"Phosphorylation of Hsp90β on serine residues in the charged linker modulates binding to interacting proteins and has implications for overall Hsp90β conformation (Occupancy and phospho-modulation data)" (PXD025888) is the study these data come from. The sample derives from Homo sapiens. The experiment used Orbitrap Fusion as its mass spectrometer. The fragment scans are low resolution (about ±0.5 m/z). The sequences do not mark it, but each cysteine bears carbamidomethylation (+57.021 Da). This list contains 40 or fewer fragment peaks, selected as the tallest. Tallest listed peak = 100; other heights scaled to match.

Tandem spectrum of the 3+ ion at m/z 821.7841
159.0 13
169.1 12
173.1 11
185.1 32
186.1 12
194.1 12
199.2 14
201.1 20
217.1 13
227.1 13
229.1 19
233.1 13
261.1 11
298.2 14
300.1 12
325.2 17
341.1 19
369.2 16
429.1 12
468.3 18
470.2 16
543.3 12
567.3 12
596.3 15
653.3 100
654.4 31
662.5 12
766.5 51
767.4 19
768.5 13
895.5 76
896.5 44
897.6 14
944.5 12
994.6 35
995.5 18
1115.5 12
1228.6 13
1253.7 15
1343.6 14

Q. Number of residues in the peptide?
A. Peptide length = 22 residues.

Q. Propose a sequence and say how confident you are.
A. GK(+8.01)FPVQLENVDSFVELGQVALR(+10.01)
Certainty: very strong, 99%

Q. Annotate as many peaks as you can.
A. y(1)+ 185.1, b(2)+ 194.1, y(2)+ 298.2, b(3)+ 341.1, y(3)+ 369.2, y(4)+ 468.3, y(5)+ 596.3, y(6)+ 653.3, y(6)+ 13C 654.4, y(7)+ 766.5, y(7)+ 13C 767.4, y(8)+ 895.5, y(8)+ 13C 896.5, y(9)+ 994.6, y(9)+ 13C 995.5, y(11)+ 1228.6, y(12)+ 1343.6